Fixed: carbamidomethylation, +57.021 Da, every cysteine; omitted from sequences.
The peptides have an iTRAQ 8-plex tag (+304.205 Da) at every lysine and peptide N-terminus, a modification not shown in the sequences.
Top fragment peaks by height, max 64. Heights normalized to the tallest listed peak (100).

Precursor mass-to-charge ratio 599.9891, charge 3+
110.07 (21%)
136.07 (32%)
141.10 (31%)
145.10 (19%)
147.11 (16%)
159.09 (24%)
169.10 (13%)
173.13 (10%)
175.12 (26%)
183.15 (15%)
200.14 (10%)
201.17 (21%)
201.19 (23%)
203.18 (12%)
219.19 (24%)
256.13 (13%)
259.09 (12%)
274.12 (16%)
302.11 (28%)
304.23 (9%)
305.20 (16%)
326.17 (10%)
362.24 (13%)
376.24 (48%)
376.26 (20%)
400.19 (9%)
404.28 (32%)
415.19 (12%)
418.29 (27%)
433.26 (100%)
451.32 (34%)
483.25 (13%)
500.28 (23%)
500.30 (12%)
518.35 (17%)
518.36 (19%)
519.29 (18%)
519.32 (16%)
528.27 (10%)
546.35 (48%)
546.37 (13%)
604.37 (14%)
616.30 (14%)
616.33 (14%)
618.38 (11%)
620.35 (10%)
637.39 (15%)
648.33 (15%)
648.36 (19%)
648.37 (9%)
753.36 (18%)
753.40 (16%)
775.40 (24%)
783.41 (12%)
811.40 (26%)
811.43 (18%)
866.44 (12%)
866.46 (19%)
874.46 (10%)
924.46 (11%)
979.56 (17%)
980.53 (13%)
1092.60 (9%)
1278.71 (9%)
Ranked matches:
1. VDEYIVFQPLDR | high, 99%
Modified residues: only the fixed ones; Bonds covered: 7 of 11; Measured neutral mass: 1796.945 Da
Annotated peaks:
y1+	175.12
y4+	500.28
y6+	775.40
y7+	874.46
b1+	404.28
b3+	648.36
b4+	811.43
y4-NH3+	483.25
a3+	620.35
a4+	783.41
imm(Y)	136.07

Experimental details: The biological source of the sample is Arachis hypogaea. Sample details: run type: fraction series; material: shell; extract: high-pH reversed-phase peptide fraction; itraq channels: mixed treatment conditions. enzyme=trypsin. The instrument in this experiment was TripleTOF 5600.